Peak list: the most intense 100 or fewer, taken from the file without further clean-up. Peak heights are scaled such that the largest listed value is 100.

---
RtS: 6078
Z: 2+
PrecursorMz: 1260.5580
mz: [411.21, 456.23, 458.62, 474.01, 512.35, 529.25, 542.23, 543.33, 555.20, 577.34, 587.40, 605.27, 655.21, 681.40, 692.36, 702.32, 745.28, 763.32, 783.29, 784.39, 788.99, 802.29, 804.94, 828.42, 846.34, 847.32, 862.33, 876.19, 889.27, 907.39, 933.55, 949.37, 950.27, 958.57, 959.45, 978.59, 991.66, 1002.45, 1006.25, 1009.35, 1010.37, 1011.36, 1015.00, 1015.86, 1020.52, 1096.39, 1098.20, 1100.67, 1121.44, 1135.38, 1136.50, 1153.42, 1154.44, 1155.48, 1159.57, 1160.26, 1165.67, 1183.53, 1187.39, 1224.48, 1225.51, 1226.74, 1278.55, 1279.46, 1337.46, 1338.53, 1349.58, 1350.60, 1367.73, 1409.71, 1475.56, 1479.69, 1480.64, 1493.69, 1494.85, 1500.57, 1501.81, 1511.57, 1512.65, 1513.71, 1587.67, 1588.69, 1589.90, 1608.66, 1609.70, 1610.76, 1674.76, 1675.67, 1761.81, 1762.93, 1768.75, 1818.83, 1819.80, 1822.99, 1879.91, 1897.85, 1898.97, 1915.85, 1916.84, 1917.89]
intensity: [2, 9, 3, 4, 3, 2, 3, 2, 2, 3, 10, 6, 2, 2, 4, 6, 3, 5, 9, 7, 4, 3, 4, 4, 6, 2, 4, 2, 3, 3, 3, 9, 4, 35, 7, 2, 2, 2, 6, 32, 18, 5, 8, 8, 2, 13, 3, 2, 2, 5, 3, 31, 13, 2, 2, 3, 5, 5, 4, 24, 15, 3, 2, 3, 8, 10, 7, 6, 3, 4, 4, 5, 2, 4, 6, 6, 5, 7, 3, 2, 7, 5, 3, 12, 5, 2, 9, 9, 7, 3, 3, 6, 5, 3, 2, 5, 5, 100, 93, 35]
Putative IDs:
1. AMGMTLPGSSSYLAGSPEKFAEC(cam)E [0.99]
PTMs: carbamidomethylation on C23
Chemical formula: C107H166N26O38S3
Theoretical neutral mass: 2519.1018 Da
Precursor mass error: -0.2 ppm
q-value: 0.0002
Protein: Dihydroxy-acid dehydratase, mitochondrial (SPAC17G8.06c, Q10318)
Residues: 247-270
Protein's organism: Schizosaccharomyces pombe
Peak labels: y5 655.21; y6 783.29; y8 1009.35; y9 1096.39; y10 1153.42; y11 1224.48; y12 1337.46; y13 1500.57; y14 1587.67; y15 1674.76; y16 1761.81; y17 1818.83; y18 1915.85; y18^2 958.57; y19^2 1015.00; b6 605.27; b7 702.32; b9 846.34; b11 1020.52; b12 1183.53; b16 1511.57; b17 1608.66; y10-H2O 1135.38; y18-H2O 1897.85; y18-H2O^2 949.37; b6-H2O 587.40; b9-H2O 828.42; b11-H2O 1002.45; b13-H2O 1278.55; b14-H2O 1349.58; b16-H2O 1493.69; b9 13C 847.32; y8 13C 1010.37; y10-H2O 13C 1136.50; y10 13C 1154.44; y11 13C 1225.51; b14-H2O 13C 1350.60; b16 13C 1512.65; y14 13C 1588.69; b17 13C 1609.70; y15 13C 1675.67; y16 13C 1762.93; y17 13C 1819.80; y18-H2O 13C 1898.97; y18 13C 1916.84

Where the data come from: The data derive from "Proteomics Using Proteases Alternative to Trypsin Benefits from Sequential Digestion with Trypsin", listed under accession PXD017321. The biological material was derived from Schizosaccharomyces pombe OY26. The sample: strain: oy26; material: whole cell lysate; extract: in-gel digest with GluC. Digest: Glu-C. MS2 spectra: CID, acquired on LTQ Orbitrap Elite. MS2 resolution: low (0.5 m/z tolerance).